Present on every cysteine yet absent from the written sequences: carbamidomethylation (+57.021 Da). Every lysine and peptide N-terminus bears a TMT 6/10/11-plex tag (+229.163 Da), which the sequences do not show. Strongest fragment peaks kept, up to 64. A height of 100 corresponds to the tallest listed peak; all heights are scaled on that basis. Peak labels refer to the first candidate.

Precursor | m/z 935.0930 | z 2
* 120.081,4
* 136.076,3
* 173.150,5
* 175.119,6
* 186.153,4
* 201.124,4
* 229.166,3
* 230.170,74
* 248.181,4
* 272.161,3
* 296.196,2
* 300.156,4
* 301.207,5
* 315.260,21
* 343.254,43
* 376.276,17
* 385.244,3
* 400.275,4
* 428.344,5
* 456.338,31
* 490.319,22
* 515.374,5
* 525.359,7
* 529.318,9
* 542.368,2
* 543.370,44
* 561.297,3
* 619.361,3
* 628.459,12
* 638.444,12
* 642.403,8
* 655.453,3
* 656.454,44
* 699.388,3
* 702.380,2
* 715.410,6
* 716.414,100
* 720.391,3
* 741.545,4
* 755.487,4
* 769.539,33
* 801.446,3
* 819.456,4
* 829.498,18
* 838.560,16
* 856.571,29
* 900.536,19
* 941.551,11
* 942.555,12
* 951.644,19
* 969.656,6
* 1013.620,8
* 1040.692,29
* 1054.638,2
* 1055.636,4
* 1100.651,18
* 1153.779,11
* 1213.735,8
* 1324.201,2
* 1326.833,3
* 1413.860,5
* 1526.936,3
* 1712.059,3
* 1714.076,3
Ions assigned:
- y(1), 376.28
- y(2), 490.32
- y(3), 619.36
- y(4), 716.41
- y(5), 829.50
- y(6), 900.54
- y(7), 1013.62
- y(8), 1100.65
- y(9), 1213.74
- y(11), 1413.86
- y(12), 1526.94
- b(1), 343.25
- b(2), 456.34
- b(3), 543.37
- b(4), 656.45
- b(5), 769.54
- b(6), 856.57
- b(7), 969.66
- b(8), 1040.69
- b(9), 1153.78
- y(4)-NH3, 699.39
- b(3)-H2O, 525.36
- b(4)-H2O, 638.44
- b(6)-H2O, 838.56
- b(7)-H2O, 951.64
- a(1), 315.26
- a(2), 428.34
- a(3), 515.37
- a(4), 628.46
- a(5), 741.55
- int(LS), 201.12
- int(SIA), 272.16
- int(ISIA), 385.24
- cleaved tag, 230.17
Peptide call: LLSLISIALPENK
P(correct): 99%
Other possibilities: none
Chemical formula: C81[13C]8H155N17[15N]2O23 | Calculated monoisotopic mass: 1868.1752 Da | Error: -2.0 ppm | Matched intensity: 84% | Bond coverage: 12 of 12 | Source protein: E3 ubiquitin-protein ligase HUWE1 (HUWE1, Q7Z6Z7) | Protein positions: 3456-3468 | Protein's organism: Homo sapiens

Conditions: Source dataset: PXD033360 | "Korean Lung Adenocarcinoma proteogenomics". The biological source of the sample is Homo sapiens. Conditions of this sample: material: lung tissue; clinical group: never-smoker lung adenocarcinoma without EGFR or ALK alteration; extract: tryptic peptides, high-pH reversed-phase fraction, global proteome; fraction: 10. The proteins underwent trypsin digestion. Data were collected with HCD fragmentation on Q Exactive.